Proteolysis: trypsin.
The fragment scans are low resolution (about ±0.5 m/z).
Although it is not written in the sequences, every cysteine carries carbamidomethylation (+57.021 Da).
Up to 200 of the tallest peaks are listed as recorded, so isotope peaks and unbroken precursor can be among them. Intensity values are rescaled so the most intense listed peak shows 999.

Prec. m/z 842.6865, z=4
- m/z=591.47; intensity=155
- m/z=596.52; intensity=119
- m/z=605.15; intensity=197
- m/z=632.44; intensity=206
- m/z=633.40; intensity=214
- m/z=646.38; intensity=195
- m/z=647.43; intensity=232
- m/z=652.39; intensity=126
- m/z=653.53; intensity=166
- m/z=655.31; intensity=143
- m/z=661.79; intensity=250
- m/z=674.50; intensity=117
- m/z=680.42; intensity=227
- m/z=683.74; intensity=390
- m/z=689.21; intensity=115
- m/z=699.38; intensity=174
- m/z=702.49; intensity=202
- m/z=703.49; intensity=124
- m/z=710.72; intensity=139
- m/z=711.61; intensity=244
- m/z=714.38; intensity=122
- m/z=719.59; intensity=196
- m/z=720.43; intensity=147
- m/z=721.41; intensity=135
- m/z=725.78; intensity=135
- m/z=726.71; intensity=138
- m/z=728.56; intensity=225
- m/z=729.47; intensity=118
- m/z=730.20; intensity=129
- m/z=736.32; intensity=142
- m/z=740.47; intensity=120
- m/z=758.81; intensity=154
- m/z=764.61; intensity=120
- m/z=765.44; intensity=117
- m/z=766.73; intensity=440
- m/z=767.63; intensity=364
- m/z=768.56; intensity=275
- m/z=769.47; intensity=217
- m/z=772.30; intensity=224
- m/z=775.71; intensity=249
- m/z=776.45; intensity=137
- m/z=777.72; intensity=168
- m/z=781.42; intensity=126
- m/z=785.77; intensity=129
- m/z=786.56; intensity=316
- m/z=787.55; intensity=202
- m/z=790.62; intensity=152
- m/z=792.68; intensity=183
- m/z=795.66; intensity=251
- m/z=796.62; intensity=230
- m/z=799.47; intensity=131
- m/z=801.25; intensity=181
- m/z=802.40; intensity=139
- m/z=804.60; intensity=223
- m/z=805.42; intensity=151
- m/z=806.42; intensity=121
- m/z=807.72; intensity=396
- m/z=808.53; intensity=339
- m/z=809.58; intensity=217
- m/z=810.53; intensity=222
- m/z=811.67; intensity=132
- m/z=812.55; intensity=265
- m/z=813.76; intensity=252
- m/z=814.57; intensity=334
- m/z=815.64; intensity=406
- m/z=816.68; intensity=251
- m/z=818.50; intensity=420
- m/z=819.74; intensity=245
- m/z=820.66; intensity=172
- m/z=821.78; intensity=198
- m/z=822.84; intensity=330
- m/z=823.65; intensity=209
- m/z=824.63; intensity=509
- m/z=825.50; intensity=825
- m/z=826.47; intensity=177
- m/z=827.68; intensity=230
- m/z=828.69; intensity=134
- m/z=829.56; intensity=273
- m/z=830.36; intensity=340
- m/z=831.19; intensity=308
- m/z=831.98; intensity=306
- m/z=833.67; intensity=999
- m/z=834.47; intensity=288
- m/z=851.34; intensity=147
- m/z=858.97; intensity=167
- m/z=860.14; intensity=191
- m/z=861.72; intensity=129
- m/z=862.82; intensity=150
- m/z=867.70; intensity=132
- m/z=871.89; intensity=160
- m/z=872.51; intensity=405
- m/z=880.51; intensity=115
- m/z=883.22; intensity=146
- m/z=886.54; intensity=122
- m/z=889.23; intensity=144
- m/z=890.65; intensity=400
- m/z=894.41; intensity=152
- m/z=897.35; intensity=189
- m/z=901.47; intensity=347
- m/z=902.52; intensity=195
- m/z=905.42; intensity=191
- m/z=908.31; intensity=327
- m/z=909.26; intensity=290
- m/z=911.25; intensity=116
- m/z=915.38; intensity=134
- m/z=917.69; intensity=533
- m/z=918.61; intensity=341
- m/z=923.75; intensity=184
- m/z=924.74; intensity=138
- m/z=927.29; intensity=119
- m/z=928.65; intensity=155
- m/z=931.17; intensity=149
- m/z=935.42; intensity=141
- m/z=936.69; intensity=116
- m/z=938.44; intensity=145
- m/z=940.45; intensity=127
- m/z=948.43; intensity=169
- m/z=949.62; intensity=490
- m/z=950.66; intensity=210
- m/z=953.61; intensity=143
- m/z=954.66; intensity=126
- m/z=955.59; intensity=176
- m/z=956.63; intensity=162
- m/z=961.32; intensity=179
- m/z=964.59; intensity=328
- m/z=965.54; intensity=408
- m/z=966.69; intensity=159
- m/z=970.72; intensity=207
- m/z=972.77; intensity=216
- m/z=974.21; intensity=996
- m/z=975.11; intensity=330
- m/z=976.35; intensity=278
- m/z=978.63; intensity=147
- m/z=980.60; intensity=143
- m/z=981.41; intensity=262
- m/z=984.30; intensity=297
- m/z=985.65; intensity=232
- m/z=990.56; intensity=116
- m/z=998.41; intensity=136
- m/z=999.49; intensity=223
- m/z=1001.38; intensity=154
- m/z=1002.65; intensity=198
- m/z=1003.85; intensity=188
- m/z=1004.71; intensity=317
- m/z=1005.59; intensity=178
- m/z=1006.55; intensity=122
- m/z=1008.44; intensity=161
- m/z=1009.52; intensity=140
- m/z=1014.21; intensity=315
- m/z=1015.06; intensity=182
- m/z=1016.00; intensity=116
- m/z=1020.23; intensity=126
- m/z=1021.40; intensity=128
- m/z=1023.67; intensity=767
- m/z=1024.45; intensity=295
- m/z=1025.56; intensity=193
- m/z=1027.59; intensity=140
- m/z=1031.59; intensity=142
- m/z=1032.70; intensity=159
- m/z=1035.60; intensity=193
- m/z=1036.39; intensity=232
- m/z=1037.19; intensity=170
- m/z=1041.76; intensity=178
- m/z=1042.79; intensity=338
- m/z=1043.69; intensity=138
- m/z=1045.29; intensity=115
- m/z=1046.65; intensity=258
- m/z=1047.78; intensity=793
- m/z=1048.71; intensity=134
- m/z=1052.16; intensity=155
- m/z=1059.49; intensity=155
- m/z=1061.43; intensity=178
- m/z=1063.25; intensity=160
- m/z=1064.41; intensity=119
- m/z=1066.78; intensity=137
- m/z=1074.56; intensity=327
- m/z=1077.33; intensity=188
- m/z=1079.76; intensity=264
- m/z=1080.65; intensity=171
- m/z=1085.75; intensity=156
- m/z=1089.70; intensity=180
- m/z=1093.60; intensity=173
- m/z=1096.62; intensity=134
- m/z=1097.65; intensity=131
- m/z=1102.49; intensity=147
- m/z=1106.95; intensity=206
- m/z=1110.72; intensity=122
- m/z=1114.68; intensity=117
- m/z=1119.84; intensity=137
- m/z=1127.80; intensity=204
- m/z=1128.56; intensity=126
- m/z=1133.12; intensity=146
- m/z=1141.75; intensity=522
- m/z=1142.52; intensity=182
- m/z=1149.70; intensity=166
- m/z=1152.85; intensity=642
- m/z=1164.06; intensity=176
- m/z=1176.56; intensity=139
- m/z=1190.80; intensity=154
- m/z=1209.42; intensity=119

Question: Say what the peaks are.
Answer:
y6: 699.38
y7 +S: 786.56
y8 +D: 901.47
y16²⁺: 917.69
y17²⁺ +L: 974.21
y18²⁺ +V: 1023.67
y27³⁺: 1047.78
b14²⁺: 825.50
b20²⁺: 1152.85
y7 iso1: 787.55
y8 iso1: 902.52

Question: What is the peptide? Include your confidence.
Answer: LNTIM[Oxidation]DYDKVLVLDQGLVKEYDSPDNLLK (confidence 0.99)

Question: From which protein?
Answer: ABC-type glutathione-S-conjugate transporter (A0A8W8KS48), residues 1522 to 1550; number of other genes with the same peptide: 1.

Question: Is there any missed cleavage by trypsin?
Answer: Number missed: 2, directly after K9 and K19.